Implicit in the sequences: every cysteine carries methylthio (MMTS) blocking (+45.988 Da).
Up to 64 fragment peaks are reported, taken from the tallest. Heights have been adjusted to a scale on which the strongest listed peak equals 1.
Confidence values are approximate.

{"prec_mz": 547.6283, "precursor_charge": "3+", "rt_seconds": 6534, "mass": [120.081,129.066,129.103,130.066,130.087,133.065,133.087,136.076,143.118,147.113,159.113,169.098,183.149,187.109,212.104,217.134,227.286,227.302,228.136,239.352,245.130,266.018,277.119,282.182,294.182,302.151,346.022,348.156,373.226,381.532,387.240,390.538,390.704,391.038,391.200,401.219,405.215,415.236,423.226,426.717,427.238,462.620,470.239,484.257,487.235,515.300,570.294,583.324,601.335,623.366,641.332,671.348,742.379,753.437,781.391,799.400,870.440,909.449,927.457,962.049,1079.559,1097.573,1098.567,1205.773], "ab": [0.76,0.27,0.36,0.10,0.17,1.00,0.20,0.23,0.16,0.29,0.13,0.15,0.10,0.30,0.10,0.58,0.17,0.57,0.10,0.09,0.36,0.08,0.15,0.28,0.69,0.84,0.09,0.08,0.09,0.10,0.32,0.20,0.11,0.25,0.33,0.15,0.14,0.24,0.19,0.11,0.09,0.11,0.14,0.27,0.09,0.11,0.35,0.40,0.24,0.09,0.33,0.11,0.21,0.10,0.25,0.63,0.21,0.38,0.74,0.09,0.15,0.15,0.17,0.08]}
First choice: VSIPFGIGAGTAFEFK
Chance of being right: 0.99
Lower-ranked matches: -
Formula: C79H117N17O21
Theoretical neutral mass: 1639.8610 Da
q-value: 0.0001
Neutral mass: 1639.863 Da
Peaks accounted for: 147.113 y1, 294.182 y2, 423.226 y3, 570.294 y4, 641.332 y5, 742.379 y6, 799.400 y7, 870.440 y8, 927.457 y9, 1097.573 y11, 671.348 y13^2, 187.109 b2, 601.335 b6, 129.103 y1-H2O, 130.087 y1-NH3, 405.215 y3-H2O, 781.391 y7-H2O, 391.200 y7-H2O^2, 426.717 y8-H2O^2, 909.449 y9-H2O, 1079.559 y11-H2O, 169.098 b2-H2O, 282.182 b3-H2O, 583.324 b6-H2O, 753.437 b8-H2O, 159.113 a2, 129.066 int(GA), 217.134 int(PF-CO), 228.136 int(GIG), 245.130 int(PF), 277.119 int(FE), 302.151 int(PFG), 348.156 int(AFE), 415.236 int(IPFG), 120.081 immonium F, 1098.567 y11+i

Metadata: Sample origin: Arabidopsis thaliana. Sample details: strain: Col-0; material: seedlings, 7-day-old; extract: streptavidin pull-down of biotinylated proteins, on-bead trypsin digest. The peptides result from digestion with trypsin. Which instrument and fragmentation? Orbitrap Exploris 480 and HCD.